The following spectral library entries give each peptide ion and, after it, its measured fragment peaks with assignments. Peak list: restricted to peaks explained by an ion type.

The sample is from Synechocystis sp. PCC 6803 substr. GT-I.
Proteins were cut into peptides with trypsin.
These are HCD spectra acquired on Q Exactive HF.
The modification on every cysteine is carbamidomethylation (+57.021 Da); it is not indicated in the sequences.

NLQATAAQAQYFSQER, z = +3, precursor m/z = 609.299
- '136.076' '79' = Imm-Y
- '175.119' '19' = y1
- '200.103' '36' = int(QA)
- '200.140' '57' = a2
- '228.135' '17' = b2
- '356.193' '22' = b3
- '432.221' '10' = y3
- '519.252' '63' = y4
- '581.305' '20' = b6-H2O
- '582.291' '29' = b6-NH3
- '599.316' '19' = b6
- '653.327' '12' = b7-NH3
- '666.321' '85' = y5
- '670.352' '14' = b7
- '829.384' '100' = y6
- '940.421' '15' = y7-NH3
- '957.446' '43' = y7
- '1028.480' '44' = y8
- '1156.538' '12' = y9
Match confidence: 99%

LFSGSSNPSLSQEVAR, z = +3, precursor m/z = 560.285
- '120.081' '48' = Imm-F
- '145.061' '4' = int(SG)
- '157.097' '7' = int(PS-CO)
- '167.082' '11' = int(PS-H2O)
- '175.119' '19' = y1
- '185.092' '8' = int(PS)
- '202.083' '3' = int(SN)
- '216.098' '6' = int(SQ)
- '232.093' '5' = int(SGS)
- '233.165' '66' = a2
- '246.156' '11' = y2
- '261.160' '27' = b2
- '336.669' '3' = y6-NH3²⁺
- '345.140' '3' = int(SQE)
- '345.182' '3' = y6²⁺
- '345.225' '15' = y3
- '348.192' '3' = b3
- '474.267' '26' = y4
- '493.767' '21' = y9²⁺
- '542.272' '3' = y10-NH3²⁺
- '585.300' '5' = y5-NH3
- '602.326' '24' = y5
- '672.334' '4' = y6-NH3
- '675.309' '11' = b7-H2O
- '689.357' '100' = y6
- '693.320' '14' = b7
- '784.430' '3' = y7-H2O
- '785.421' '3' = y7-NH3
- '802.442' '54' = y7
- '859.393' '7' = b9-H2O
- '871.462' '4' = y8-H2O
- '877.404' '3' = b9
- '889.473' '20' = y8
- '968.516' '13' = y9-H2O
- '986.526' '47' = y9
Match confidence: 99%

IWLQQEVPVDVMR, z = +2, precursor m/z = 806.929
- '159.092' '8' = Imm-W
- '175.119' '12' = y1
- '240.098' '6' = int(QE-H2O)
- '242.150' '17' = int(LQ)
- '257.124' '5' = int(QQ)
- '258.108' '4' = int(QE)
- '272.176' '38' = a2
- '296.197' '4' = int(VPV)
- '300.171' '91' = b2
- '306.159' '5' = y2
- '312.155' '3' = int(PVD)
- '357.176' '4' = int(QEV)
- '358.692' '4' = y6²⁺
- '370.209' '6' = int(LQQ)
- '386.167' '4' = int(QQE)
- '405.228' '20' = y3
- '413.255' '14' = b3
- '428.228' '7' = int(WLQ)
- '499.251' '5' = int(LQQE)
- '520.254' '6' = y4
- '527.771' '3' = y9-H2O²⁺
- '541.313' '5' = b4
- '591.800' '13' = y10-H2O²⁺
- '669.372' '3' = b5
- '699.350' '3' = y6-NH3
- '716.376' '100' = y6
- '798.417' '5' = b6
- '815.444' '35' = y7
- '926.477' '3' = y8-H2O
- '944.487' '38' = y8
- '1054.535' '5' = y9-H2O
- '1055.521' '14' = y9-NH3
- '1072.545' '46' = y9
- '1182.595' '6' = y10-H2O
- '1183.581' '15' = y10-NH3
- '1200.604' '32' = y10
- '1313.688' '36' = y11
Match confidence: 99%

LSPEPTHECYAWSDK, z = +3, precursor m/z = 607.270
- '129.103' '7' = y1-H2O
- '130.087' '7' = y1-NH3
- '136.076' '3' = Imm-Y
- '147.113' '10' = y1
- '157.098' '2' = int(SP-CO)
- '159.092' '5' = Imm-W
- '173.129' '37' = a2
- '185.092' '3' = int(SP)
- '201.124' '25' = b2
- '227.103' '34' = int(PE)
- '262.140' '7' = y2
- '349.172' '17' = y3
- '465.209' '2' = int(EPTH)
- '535.255' '9' = y4
- '540.565' '50' = y13³⁺
- '562.263' '3' = int(PEPTH)
- '598.245' '17' = y9²⁺
- '648.769' '9' = y10²⁺
- '688.290' '5' = y11-H2O²⁺
- '688.791' '6' = y11-H2O²⁺ isotope
- '691.305' '3' = int(PEPTHE)
- '697.296' '100' = y11²⁺
- '752.812' '25' = y12-H2O²⁺
- '761.818' '7' = y12²⁺
- '769.353' '5' = y6
- '810.343' '34' = y13²⁺
- '853.860' '7' = y14²⁺
- '929.382' '11' = y7
- '1040.416' '2' = y8-H2O
- '1058.426' '12' = y8
- '1195.486' '8' = y9
- '1296.533' '5' = y10
- '1393.579' '12' = y11
Match confidence: 99%